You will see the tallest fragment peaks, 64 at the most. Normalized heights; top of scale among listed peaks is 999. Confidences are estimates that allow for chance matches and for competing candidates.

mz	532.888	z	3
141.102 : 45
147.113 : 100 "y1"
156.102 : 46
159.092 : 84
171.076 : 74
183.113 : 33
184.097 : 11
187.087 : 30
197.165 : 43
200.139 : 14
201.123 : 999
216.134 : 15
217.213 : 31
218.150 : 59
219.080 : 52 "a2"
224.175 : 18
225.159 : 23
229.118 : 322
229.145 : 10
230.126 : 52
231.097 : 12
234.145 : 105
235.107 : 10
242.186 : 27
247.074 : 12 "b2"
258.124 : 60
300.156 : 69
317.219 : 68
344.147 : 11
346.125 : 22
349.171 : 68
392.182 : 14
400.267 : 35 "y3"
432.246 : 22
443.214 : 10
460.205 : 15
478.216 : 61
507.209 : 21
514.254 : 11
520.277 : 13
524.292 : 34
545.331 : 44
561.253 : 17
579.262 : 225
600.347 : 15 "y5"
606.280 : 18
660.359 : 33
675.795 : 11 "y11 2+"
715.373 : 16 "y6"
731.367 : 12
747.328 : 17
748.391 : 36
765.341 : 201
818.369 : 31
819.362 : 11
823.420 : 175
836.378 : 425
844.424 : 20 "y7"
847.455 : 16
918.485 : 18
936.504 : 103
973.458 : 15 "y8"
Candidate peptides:
#1 DMDDFEEDAEPRK (0.90)
Formula: C65H97N17O28S; Calculated mass: 1595.6410 Da; Organism: Bos taurus; Order not fixed by the main ion series: D1-M2, D3-F5, A9-E10, P11-R12
Looks chimeric with: KLYDIDVAK, 2+, precursor 532.80. Ions: y2 (218.150); b2 (242.186); y3 (317.219); y4 (432.246); b4 (520.277); y5 (545.331); y6 (660.359); b6 (748.391); y7 (823.420); b7 (847.455); y8 (936.504)

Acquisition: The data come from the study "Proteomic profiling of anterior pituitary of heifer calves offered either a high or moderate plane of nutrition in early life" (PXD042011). The sample comes from Bos taurus. Experimental condition: material: anterior pituitary; treatment: high plane of nutrition; time: 21 weeks of age. The enzyme used for digestion was trypsin. Mass spectrometer Q Exactive HF, fragmentation HCD.